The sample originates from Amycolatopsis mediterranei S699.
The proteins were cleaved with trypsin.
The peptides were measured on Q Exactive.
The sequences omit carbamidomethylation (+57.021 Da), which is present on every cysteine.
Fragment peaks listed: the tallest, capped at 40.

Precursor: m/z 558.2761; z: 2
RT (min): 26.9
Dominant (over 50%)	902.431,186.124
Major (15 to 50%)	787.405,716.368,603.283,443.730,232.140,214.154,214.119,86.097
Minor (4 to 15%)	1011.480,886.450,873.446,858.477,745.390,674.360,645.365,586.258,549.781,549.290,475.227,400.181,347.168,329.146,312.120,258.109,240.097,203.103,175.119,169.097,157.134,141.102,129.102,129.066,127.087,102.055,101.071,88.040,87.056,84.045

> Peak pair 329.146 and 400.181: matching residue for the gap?
The match is alanine (A): gap 71.035, residue mass 71.037.

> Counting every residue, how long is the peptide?
Residues: 10.

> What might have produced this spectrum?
{"NVDALQQDGR": "99%"}

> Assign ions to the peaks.
84.05: imm Q-NH3, 86.10: imm L/I, 87.06: a1, 88.04: imm D, 101.07: imm Q, 175.12: y1, 186.12: a2, 214.12: b2, 232.14: y2, 312.12: b3-NH3, 329.15: b3, 347.17: y3, 400.18: b4, 475.23: y4, 586.26: y5-NH3, 603.28: y5, 716.37: y6, 787.41: y7, 902.43: y8

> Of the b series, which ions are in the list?
b2, b3 and b4.

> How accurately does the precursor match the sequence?
Theory gives m/z 558.2756; the error is then +0.8 ppm.

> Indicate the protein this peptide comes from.
NADPH:quinone reductase and related Zn-dependent oxidoreductase (RAM_01230, A0A9R0U5P6), residues 222 to 231.

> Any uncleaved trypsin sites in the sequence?
The peptide contains none.